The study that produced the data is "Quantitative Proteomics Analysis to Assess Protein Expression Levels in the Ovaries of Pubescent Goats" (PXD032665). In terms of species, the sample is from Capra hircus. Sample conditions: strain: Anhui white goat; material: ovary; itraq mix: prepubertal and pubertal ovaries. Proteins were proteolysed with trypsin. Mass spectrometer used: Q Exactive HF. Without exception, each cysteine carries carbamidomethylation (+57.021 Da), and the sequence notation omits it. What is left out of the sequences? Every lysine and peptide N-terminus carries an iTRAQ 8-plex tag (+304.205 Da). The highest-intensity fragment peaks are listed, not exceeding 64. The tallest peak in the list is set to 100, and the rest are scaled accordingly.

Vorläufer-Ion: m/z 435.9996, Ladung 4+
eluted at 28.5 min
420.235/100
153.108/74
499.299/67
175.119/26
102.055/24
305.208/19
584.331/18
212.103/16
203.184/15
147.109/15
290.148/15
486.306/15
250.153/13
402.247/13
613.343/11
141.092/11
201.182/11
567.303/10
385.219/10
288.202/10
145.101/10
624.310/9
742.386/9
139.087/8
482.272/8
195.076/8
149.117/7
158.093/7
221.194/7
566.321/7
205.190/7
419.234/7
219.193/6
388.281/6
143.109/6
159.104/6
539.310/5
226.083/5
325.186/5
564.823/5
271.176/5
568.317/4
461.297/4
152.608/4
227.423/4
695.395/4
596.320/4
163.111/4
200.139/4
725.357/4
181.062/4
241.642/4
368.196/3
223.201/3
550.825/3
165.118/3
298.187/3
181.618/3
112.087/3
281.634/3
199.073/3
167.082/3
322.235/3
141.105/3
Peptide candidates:
* DFKENPNLR	99%
Modifications: only the fixed ones
Formula: C63[13C]14H125N21[15N]2O22
Calculated monoisotopic mass: 1739.9780 Da
Precursor error: -5.0 ppm
Matched peaks: 420.235 is b1 | 499.299 is y4 | 175.119 is y1 | 102.055 is immonium E | 212.103 is int NP | 250.153 is y4^2 | 402.247 is y3 | 613.343 is y5 | 567.303 is b2 | 385.219 is y3-NH3 | 288.202 is y2 | 742.386 is y6 | 482.272 is y4-NH3 | 158.093 is y1-NH3 | 539.310 is a2 | 325.186 is int PNL | 564.823 is b4^2 | 271.176 is y2-NH3 | 596.320 is y5-NH3 | 725.357 is y6-NH3 | 241.642 is y4-NH3^2 | 112.087 is immonium R-NH3